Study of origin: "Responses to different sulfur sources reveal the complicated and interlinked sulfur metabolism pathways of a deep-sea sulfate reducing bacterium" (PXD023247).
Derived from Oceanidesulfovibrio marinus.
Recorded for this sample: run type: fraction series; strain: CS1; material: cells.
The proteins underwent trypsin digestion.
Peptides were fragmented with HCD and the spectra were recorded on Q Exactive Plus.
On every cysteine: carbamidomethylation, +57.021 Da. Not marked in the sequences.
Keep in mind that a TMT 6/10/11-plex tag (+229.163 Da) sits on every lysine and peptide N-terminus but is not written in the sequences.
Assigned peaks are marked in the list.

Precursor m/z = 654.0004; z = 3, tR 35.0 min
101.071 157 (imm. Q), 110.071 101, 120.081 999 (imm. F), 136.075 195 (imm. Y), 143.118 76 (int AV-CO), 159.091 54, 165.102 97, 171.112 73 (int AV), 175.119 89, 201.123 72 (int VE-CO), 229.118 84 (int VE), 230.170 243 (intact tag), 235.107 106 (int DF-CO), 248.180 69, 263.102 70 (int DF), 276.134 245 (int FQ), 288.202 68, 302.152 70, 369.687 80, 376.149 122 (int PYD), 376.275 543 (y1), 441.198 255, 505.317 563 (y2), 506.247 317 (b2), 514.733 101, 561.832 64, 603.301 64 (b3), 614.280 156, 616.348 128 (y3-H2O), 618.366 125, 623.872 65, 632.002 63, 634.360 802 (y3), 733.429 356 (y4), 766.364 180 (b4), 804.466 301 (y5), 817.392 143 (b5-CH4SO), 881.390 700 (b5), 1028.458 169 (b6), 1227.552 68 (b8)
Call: M[Oxidation]EPYDFQAVEEK - secure, 99%
Modified residues: oxidation on M1
Monoisotopic mass: 1958.9701 Da
Precursor error: +4.7 ppm
Share of listed intensity explained: 82%
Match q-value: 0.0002
Organism: Oceanidesulfovibrio marinus
Neutral mass: 1958.979 Da
Order taken from the database: M1-E2